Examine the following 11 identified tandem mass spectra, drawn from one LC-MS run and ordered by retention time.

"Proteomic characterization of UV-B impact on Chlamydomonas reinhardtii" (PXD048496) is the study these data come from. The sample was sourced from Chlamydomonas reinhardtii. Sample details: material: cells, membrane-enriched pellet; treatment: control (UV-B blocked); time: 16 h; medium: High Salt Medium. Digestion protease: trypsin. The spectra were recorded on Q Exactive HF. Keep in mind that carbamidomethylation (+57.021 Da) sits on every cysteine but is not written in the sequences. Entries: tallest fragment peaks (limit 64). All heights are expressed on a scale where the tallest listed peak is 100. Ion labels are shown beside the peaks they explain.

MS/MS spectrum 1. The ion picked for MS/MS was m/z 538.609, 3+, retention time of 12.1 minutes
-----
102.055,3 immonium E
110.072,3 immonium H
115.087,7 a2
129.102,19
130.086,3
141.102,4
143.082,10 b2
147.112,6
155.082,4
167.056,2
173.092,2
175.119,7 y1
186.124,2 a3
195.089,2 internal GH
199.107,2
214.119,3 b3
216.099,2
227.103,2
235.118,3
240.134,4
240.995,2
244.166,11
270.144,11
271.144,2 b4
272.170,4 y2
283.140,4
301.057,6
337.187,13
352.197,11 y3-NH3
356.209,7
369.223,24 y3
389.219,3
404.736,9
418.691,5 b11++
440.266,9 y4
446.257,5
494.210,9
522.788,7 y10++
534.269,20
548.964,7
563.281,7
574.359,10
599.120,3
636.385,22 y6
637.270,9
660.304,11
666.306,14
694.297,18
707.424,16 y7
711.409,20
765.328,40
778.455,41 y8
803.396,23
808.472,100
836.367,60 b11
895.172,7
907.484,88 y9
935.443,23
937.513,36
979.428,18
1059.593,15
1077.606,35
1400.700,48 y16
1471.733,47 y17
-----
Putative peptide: AAAGGGGAGHEAAVPAPPR
Reliability: secure
Not ruled out: none
Matched intensity: 43%
Observed mass: 1612.805 Da

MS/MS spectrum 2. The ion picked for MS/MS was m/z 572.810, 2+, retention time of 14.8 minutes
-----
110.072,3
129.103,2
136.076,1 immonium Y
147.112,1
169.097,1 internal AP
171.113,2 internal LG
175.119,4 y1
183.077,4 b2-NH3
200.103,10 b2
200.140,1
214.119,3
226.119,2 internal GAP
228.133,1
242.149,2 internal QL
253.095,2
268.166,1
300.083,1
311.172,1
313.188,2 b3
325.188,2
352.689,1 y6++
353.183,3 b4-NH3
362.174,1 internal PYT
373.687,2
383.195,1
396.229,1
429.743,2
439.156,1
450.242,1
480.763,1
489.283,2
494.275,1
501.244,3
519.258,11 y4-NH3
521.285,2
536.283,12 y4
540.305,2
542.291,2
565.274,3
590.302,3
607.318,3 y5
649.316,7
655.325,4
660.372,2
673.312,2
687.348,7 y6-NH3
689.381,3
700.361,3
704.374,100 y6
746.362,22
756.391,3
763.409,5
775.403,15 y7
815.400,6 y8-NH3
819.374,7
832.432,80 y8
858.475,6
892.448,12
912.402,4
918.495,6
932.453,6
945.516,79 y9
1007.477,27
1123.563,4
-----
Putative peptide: AQLGAPAPYTR
Reliability: secure
Not ruled out: none
Matched intensity: 68%
Observed mass: 1143.605 Da
Another precursor seems to contribute: HDELEAQFR/2 at m/z 572.77, with 253.10 b2 | 521.29 y4 | 763.41 y6 | 892.45 y7 | 1007.48 y8

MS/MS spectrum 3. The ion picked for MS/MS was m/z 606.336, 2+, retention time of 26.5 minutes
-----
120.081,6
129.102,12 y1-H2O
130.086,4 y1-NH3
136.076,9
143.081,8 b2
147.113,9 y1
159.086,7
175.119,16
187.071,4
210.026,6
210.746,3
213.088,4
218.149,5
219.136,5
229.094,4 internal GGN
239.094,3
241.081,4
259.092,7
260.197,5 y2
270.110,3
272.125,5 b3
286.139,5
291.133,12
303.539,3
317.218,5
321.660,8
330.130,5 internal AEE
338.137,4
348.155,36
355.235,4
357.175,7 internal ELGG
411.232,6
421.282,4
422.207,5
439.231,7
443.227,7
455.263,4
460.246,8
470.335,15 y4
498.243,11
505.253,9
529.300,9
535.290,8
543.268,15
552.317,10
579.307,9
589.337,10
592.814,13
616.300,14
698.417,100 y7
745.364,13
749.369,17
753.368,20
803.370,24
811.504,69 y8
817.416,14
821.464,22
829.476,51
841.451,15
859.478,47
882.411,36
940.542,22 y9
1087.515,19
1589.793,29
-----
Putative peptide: AAEELGGNPLIK
Reliability: secure
Not ruled out: none
Matched intensity: 30%
Observed mass: 1210.657 Da

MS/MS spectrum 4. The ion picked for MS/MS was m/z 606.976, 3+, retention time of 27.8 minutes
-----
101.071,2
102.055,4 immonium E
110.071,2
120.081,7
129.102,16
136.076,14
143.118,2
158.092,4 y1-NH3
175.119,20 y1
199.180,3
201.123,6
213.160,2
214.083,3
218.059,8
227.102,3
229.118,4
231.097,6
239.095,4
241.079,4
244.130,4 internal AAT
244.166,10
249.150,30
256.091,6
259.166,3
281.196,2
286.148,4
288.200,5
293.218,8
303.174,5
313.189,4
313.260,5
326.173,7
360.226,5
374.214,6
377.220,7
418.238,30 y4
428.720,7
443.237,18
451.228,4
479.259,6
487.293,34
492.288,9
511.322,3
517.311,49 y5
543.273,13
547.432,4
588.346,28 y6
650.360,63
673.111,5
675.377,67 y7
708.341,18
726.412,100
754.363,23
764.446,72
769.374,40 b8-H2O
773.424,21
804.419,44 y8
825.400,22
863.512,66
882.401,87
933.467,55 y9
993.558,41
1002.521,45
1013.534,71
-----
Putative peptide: LAAATEETVEESAVATAR
Reliability: probable
Not ruled out: none
Matched intensity: 27%
Observed mass: 1817.906 Da

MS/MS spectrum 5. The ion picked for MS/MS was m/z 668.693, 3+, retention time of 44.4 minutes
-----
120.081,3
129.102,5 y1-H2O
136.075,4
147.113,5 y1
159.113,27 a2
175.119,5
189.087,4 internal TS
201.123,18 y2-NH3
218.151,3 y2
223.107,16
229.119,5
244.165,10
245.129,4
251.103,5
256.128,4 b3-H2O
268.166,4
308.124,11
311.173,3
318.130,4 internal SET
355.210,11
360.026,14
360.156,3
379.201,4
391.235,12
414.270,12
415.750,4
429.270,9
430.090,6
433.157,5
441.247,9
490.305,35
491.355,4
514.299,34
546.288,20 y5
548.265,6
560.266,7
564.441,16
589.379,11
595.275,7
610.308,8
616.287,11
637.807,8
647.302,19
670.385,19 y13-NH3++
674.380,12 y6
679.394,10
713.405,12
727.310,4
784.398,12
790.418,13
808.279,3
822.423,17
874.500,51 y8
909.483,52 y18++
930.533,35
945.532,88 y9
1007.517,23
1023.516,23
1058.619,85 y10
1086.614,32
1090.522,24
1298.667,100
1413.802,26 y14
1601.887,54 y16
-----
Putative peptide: SVSETSGANLLASLKAEQAK
Reliability: secure
Not ruled out: none
Matched intensity: 43%
Observed mass: 2003.057 Da

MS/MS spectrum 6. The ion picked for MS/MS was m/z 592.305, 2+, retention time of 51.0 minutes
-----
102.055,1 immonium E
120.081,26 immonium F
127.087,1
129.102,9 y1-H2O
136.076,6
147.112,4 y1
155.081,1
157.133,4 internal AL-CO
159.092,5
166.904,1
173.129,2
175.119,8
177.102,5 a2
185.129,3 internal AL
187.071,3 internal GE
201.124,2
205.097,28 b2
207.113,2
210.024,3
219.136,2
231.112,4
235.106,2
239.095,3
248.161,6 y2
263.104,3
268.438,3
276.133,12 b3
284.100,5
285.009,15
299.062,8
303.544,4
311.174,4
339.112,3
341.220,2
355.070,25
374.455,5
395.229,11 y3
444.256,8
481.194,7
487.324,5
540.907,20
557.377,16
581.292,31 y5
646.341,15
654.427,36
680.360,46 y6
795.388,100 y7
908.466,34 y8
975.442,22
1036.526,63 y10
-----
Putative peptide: FGALDVGEFTK
Reliability: secure
Not ruled out: none
Matched intensity: 61%
Observed mass: 1182.595 Da

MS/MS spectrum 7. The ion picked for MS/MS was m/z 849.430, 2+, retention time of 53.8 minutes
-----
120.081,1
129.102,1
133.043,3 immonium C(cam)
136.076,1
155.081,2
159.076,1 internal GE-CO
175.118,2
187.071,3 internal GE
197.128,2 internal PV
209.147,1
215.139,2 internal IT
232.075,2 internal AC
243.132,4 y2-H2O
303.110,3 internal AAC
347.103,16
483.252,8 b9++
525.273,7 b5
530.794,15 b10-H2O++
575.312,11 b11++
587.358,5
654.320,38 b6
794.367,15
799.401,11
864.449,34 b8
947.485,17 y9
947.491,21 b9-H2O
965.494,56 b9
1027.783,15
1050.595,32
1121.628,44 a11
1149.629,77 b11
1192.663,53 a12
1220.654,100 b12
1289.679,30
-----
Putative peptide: GDRPVEPITIAACGEL
Reliability: probable
Not ruled out: none
Matched intensity: 79%
Observed mass: 1696.845 Da

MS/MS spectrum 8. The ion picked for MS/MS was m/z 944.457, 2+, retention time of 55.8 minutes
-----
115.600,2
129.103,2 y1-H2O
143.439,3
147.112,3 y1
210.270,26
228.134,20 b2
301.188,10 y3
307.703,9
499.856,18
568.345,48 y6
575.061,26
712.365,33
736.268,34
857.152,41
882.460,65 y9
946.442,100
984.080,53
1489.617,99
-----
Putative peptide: VQWFDACVAENPAVGPK
Reliability: probable
Not ruled out: none
Matched intensity: 25%
Observed mass: 1886.899 Da

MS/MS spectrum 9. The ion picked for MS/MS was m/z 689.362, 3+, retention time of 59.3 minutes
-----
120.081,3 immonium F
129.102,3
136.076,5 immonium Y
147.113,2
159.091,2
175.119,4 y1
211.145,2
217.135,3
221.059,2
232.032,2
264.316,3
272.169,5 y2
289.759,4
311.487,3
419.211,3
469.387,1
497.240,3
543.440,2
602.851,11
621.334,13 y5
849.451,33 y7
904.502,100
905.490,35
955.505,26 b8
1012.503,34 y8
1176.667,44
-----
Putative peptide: ILRVPM[Oxidation]DNVYEVFTTPR
Reliability: probable
Not ruled out: none
Matched intensity: 35%
Observed mass: 2065.064 Da

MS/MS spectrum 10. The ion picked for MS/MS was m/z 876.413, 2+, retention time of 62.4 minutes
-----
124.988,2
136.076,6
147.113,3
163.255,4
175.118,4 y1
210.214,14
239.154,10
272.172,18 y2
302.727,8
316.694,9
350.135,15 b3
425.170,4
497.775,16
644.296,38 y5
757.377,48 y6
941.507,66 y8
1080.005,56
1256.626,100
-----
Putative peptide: SDFFGEQALLQDEPR
Reliability: probable
Not ruled out: none
Matched intensity: 45%
Observed mass: 1750.811 Da

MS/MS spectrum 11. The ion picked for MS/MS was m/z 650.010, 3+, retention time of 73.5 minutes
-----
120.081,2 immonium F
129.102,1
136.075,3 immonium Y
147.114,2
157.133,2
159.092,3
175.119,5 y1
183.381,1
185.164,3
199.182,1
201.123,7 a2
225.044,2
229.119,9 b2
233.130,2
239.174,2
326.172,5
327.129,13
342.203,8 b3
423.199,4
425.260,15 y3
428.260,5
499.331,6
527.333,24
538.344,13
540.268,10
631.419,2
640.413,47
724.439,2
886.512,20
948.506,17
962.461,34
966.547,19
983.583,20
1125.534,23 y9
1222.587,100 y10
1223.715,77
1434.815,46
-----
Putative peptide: DILVIATPYSTSFDHLR
Reliability: probable
Not ruled out: none
Matched intensity: 31%
Observed mass: 1947.008 Da